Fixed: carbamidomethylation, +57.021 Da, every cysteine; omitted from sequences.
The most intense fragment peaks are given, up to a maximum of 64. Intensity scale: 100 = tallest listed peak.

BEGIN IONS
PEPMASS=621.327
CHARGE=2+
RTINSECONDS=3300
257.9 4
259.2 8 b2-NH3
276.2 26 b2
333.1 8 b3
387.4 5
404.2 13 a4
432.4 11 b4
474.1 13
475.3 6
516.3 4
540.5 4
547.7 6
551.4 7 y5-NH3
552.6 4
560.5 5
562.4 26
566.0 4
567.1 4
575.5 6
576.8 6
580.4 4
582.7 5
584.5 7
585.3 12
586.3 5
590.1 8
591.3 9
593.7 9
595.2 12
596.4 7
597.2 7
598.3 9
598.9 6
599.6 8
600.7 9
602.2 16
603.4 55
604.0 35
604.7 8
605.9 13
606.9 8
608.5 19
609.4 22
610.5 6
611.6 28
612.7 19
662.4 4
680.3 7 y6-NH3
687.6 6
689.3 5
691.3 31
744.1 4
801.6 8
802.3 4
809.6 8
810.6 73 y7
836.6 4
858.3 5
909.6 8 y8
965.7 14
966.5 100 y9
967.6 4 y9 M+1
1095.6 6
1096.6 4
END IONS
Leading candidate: FQGVLESEAQK[Label:13C(6)]
Match probability: 35%
Observed mass: 1240.639 Da

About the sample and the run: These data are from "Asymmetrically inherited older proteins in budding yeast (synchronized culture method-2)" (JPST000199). Source organism: Saccharomyces cerevisiae. The study seeks yeast proteins whose older copies are preferentially retained by mother cells at division, which may contribute to replicative aging. Virgin G1 cells were grown through one synchronized cycle while newly synthesized proteins were labelled with stable-isotope amino acids; mother and daughter cells were then separated and their proteomes analysed in three datasets, each fractionated. The sample: run type: fraction series; material: mother cells; time: one synchronized cell cycle from virgin G1 cells; fraction: 5. Enzymatic digestion was performed using trypsin. What were the spectra measured on? LTQ Orbitrap. The fragment scans are low resolution (about ±0.5 m/z).